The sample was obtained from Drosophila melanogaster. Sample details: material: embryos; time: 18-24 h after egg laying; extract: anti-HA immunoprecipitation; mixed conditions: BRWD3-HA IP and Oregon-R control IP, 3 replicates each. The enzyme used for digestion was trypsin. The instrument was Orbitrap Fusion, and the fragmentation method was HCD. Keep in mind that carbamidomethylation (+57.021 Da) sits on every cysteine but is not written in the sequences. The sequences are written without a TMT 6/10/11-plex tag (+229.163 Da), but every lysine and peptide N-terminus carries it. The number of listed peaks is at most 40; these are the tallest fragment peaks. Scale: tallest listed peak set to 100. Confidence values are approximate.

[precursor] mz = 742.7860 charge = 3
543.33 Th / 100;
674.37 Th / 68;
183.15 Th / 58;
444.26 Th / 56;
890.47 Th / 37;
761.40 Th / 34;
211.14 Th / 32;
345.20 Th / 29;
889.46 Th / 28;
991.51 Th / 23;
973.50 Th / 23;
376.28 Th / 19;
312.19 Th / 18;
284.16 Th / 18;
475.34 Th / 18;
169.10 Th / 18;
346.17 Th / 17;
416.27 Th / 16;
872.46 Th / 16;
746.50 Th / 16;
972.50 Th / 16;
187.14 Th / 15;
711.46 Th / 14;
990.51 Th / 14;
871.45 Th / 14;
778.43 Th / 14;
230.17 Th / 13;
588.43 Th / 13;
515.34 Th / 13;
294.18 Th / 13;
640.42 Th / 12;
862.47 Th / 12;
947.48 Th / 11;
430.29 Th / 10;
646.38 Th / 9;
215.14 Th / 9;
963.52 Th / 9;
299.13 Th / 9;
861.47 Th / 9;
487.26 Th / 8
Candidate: SLPLASNSTPAIVSAIVK
Match probability: 0.90
Modifications: only the fixed ones; Molecular formula: C95[13C]8H178N22[15N]2O29; Precursor mass error: -1.7 ppm; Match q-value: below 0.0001; From protein: Protein outspread (osp, Q27421); Organism: Drosophila melanogaster; Precursor neutral mass: 2225.336 Da
Assignments: y1+ +K = 376.28, y2+ +V = 475.34, y3+ +I = 588.43, y5+ +SA = 746.50, b2+ +SL = 430.29, b4+ +PL = 640.42, b5+ +A = 711.46, tag ion = 230.17